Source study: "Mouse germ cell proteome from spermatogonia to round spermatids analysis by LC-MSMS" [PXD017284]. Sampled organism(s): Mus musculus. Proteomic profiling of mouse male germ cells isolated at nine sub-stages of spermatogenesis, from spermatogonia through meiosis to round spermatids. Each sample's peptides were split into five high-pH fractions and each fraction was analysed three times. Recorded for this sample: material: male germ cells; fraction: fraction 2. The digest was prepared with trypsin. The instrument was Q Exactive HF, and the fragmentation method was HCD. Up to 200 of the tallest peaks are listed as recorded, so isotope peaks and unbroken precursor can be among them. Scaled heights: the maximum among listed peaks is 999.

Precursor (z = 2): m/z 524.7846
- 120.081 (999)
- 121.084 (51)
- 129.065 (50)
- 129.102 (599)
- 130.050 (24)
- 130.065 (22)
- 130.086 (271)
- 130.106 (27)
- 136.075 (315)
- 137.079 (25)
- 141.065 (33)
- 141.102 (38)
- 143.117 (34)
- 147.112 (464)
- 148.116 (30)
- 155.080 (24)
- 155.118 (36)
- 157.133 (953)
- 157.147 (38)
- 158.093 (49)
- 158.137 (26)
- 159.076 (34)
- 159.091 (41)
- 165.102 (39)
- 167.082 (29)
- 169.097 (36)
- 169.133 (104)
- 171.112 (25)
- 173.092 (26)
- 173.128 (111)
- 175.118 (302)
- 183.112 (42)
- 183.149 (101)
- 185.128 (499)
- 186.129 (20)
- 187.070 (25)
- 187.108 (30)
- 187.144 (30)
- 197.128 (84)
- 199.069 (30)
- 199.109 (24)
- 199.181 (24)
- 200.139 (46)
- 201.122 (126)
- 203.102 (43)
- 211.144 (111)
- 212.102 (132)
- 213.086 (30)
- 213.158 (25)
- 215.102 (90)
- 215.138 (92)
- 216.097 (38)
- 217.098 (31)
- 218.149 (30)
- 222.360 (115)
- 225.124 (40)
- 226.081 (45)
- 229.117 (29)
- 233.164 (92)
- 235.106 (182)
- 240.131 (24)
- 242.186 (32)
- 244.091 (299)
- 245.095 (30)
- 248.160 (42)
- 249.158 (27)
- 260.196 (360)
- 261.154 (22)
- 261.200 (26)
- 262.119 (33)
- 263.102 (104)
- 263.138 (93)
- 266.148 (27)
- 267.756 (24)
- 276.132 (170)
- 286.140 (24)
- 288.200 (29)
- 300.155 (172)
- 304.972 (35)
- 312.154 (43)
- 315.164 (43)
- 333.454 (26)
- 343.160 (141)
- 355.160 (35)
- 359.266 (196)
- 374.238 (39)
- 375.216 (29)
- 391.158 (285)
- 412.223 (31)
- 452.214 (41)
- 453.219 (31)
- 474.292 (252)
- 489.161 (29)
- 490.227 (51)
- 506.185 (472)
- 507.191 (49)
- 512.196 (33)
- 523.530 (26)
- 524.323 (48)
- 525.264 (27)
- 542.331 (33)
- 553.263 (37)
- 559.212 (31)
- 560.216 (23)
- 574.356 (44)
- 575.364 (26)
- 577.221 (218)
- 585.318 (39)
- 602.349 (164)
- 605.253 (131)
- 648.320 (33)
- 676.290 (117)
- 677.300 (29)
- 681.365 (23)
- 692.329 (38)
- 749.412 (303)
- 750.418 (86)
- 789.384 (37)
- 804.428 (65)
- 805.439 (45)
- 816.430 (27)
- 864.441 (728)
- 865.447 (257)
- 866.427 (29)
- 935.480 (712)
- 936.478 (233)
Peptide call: IADFQDVLK (99%)
Chemical formula: C48H77N11O15; Calculated monoisotopic mass: 1047.5601 Da; Precursor mass error: -5.2 ppm; Bonds covered: 8 of 8; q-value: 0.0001; Protein match: TBC1 domain family member 13 (Tbc1d13, Q8R3D1); Organism: Mus musculus; Precursor neutral mass: 1047.555 Da
Marked peaks:
y1	147.112
y2	260.196
y3	359.266
y4	474.292
y5	602.349
y6	749.412
y6^2	375.216
y7	864.441
y8	935.480
b2	185.128
b3	300.155
b7	789.384
y1-H2O	129.102
y1-NH3	130.086
y2-H2O	242.186
y5-NH3	585.318
a2	157.133
internal AD-CO	159.076
internal AD	187.070
internal DV-CO	187.108
internal VL	213.158
internal DV	215.102
internal QD-CO	216.097
internal DF-CO	235.106
internal QD	244.091
internal DF	263.102
internal FQ	276.132
internal QDV	343.160
internal DFQ	391.158
internal FQDV	490.227
internal DFQD	506.185
imm F	120.081
imm F+i	121.084
y1+i	148.116
a2+i	158.137
internal QD+i	245.095
y2+i	261.200
internal DFQD+i	507.191
y6+i	750.418
y7+i	865.447
y8+i	936.478